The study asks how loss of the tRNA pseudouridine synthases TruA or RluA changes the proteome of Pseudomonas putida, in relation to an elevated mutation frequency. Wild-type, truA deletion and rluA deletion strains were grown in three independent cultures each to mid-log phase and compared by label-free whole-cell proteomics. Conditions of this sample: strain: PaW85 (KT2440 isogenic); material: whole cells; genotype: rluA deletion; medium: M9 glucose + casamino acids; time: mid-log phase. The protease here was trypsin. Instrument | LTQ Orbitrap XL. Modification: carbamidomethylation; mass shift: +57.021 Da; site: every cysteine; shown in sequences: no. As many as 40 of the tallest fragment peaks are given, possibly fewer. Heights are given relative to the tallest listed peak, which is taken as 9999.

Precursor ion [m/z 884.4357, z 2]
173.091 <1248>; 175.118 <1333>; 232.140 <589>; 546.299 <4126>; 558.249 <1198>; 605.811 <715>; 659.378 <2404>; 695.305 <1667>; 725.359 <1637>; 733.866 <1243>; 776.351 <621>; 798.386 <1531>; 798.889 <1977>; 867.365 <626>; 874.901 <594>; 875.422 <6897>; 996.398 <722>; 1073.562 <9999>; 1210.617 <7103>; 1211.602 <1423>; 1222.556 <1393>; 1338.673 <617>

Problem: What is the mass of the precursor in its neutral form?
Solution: 1766.857 Da [(m/z − 1.00728) × 2].

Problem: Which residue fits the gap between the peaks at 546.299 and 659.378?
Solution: The gap is 113.079, which matches leucine or isoleucine (L/I), residue mass 113.084.

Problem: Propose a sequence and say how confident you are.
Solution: TAEQQHGDEIIGSVQR
Conf.: confident, 99%

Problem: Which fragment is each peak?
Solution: 173.091 = b2; 175.118 = y1; 546.299 = y5; 558.249 = b5; 605.811 = y11++; 659.378 = y6; 695.305 = b6; 725.359 = y13-NH3++; 733.866 = y13++; 798.386 = y14++; 798.889 = y14++ M+1; 867.365 = b8; 875.422 = p-H2O++; 996.398 = b9; 1073.562 = y10; 1210.617 = y11; 1222.556 = b11; 1338.673 = y12